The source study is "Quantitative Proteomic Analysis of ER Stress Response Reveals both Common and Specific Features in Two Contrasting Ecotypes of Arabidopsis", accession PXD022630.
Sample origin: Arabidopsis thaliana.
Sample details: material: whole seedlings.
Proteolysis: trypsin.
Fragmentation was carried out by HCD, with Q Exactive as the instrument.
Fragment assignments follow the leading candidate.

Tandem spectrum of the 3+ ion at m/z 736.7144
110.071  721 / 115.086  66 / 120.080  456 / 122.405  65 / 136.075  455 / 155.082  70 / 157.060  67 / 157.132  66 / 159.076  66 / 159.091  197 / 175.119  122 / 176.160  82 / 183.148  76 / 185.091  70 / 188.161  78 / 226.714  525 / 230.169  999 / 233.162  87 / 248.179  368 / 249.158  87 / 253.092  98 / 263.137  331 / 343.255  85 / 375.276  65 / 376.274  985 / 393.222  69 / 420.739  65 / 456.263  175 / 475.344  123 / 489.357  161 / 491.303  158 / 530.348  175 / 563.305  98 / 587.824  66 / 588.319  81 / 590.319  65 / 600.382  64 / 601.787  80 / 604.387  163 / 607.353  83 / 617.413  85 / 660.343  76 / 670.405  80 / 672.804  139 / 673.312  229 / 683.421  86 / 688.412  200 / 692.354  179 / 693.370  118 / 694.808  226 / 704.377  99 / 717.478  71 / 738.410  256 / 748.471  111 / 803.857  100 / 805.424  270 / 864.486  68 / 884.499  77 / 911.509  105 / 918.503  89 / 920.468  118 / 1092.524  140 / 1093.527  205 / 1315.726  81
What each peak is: {"y1": 376.274, "y2": 491.303, "y3": 604.387, "y4": 717.478, "b2": 563.305, "b3": 692.354, "b4": 805.424, "b5": 920.468, "b7": 1092.524, "b9++": 672.804, "imm H": 110.071, "imm F": 120.080, "imm W": 159.091, "whole tag": 230.169}
Assignment: [TMT6plex]-FWELDGDHDFLIDK[TMT6plex]
Match confidence: 99%
Competing matches: none in contention
Molecular formula: C98[13C]8H152N20[15N]2O29
Calculated monoisotopic mass: 2207.1305 Da
Explained intensity: 42%
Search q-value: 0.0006
Precursor neutral mass: 2207.121 Da